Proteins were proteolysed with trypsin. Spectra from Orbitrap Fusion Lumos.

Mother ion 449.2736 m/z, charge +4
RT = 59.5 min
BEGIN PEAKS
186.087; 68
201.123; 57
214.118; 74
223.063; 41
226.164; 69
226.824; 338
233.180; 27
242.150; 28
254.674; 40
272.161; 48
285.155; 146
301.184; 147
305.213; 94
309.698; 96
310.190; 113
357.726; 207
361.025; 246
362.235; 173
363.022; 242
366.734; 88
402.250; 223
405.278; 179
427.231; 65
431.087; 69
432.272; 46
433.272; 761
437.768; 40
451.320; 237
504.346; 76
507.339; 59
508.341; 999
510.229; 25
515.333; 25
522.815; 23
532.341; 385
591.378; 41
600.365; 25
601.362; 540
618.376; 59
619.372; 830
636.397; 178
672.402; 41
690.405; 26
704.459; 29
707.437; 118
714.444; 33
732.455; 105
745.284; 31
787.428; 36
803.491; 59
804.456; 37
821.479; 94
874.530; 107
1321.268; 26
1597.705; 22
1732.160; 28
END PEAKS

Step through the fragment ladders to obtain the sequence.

The precursor appears at m/z 449.2736 with charge 4+; its neutral mass is 1793.065 Da.

y series (read from the C-terminus; start 19.018, water plus a proton):
y1 451.320: +432.302 = K(+304.21)
y2 508.341: +57.021 = G
y3 636.397: +128.056 = Q
y4 707.437: +71.040 = A
y5 821.479: +114.042 = N
Between the last y ion and the whole peptide (MH+): 972.59 = an unread stretch

b series, reading in from the N-terminus, initial value a proton (1.007):
b1 362.235: +361.228 = G with the terminal +304.21
b2 433.272: +71.037 = A
b3 532.341: +99.069 = V
b4 619.372: +87.031 = S
b5 732.455: +113.083 = L/I
b6 803.491: +71.036 = A
b7 874.530: +71.039 = A

Across the two ladders, b 874.530 to the complement of y 821.479: 99.07 = V

This spectrum was matched to [+304.2071]-GAVSLAAVNAQGK[+304.2071], which has a computed mass of 1793.066 Da. Telling L from I takes more than these masses.

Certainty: 99%
Fragment assignments: y1 451.320 | y1(2+) 226.164 | y2 508.341 | y2(2+) 254.674 | y3 636.397 | y4 707.437 | y5 821.479 | b1 362.235 | b2 433.272 | b3 532.341 | b4 619.372 | b5 732.455 | b6 803.491 | b7 874.530 | y3-NH3(2+) 310.190 | y4-NH3 690.405 | y5-NH3 804.456 | y11-H2O(2+) 672.402 | b4-H2O 601.362 | b5-H2O 714.444 | a2 405.278 | a3 504.346 | a4 591.378 | a5 704.459 | int NA 186.087 | int SL 201.123 | int VN 214.118 | int AAV 242.150 | int SLA 272.161 | int AVN 285.155 | cleaved tag 305.213